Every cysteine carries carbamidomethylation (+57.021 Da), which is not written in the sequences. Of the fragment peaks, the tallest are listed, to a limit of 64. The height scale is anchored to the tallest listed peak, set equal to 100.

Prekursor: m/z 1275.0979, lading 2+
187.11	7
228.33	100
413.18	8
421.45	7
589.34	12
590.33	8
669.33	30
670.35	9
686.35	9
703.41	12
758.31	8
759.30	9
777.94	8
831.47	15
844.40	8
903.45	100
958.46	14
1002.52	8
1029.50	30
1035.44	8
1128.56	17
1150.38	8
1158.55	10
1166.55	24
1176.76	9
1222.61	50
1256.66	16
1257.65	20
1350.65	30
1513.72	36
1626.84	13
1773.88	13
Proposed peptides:
1. ESPSNNFFLYQGYVPHPYAYR: good, 90%
Modifications: none
Molecular formula: C121H161N29O33
Mass error: +0.0 ppm
Share of listed intensity explained: 46%
Backbone bonds with an ion: 7 of 20
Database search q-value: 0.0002
Protein match: PilC2 (pilC2, B6SE68)
Protein positions: 329-349
Species: Kingella kingae
Observed mass: 2548.181 Da
Stretches of unproven order: E1-F7, F8-L9, G12-Y13, P15-H16, P17-R21
Peak identities: [(413.18, "internal PSNN"), (669.33, "y5"), (758.31, "b7-H2O"), (759.30, "b7-NH3"), (903.45, "y7"), (1002.52, "y8"), (1158.55, "y19-NH3(2+)"), (1222.61, "y10"), (1350.65, "y11"), (1513.72, "y12"), (1773.88, "y14")]

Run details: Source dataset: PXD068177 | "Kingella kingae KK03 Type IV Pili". Material from Kingella kingae PYKK081 was analysed. The sample: strain: KK03; genotype: wild type; material: purified type IV pili; medium: chocolate agar. The protein sample was treated with trypsin for digestion. Instrument | Orbitrap Exploris 480.